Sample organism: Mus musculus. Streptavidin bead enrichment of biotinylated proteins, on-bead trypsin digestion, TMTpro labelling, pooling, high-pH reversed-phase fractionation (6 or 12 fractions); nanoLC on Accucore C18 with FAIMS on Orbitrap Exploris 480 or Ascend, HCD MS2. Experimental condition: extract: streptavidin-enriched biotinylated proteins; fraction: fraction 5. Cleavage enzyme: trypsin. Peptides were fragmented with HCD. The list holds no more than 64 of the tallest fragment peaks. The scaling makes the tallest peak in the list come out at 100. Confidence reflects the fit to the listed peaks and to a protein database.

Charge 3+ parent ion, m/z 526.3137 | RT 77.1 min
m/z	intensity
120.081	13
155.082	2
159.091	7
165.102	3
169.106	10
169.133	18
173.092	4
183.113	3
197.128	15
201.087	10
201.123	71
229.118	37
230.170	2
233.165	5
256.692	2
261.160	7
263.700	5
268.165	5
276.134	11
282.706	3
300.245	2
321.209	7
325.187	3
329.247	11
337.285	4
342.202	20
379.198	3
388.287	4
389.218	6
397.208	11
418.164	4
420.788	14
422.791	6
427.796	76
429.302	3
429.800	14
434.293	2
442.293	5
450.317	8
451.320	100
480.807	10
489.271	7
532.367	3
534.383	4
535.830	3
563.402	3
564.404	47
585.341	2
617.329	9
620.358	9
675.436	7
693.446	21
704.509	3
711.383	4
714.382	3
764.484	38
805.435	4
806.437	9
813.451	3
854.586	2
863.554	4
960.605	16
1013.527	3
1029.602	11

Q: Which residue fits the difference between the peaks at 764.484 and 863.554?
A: A difference of 99.070 is observed; it matches valine (V), residue mass 99.068.

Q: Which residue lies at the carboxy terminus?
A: Lysine, K.

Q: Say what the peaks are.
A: y1 at 451.320 | y2 at 564.404 | y2 2+ at 282.706 | y3 at 693.446 | y4 at 764.484 | y5 at 863.554 | y6 at 960.605 | y6 2+ at 480.807 | b2 at 229.118 | b3 at 342.202 | b4 at 489.271 | b5 at 617.329 | b6 at 714.382 | b7 at 813.451 | b9 at 1013.527 | y1-NH3 at 434.293 | y3-H2O at 675.436 | y7-H2O 2+ at 535.830 | a2 at 201.123 | int(PV-CO) at 169.133 | int(AE-CO) at 173.092 | int(PV) at 197.128 | int(AE) at 201.087 | int(LF-CO) at 233.165 | int(LF) at 261.160 | int(PVA) at 268.165 | int(FQ) at 276.134 | int(QPV) at 325.187 | int(LFQ) at 389.218 | int(PVAE) at 397.208 | imm(F) at 120.081

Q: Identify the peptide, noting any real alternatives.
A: DLLFQPVAELK(tmtpro)
Confidence: 0.99

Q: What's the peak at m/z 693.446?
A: m/z: 693.446 | Ion: y3 | Description: the last 3 residues (ELK), charge 1+

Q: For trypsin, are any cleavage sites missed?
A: Count: 0.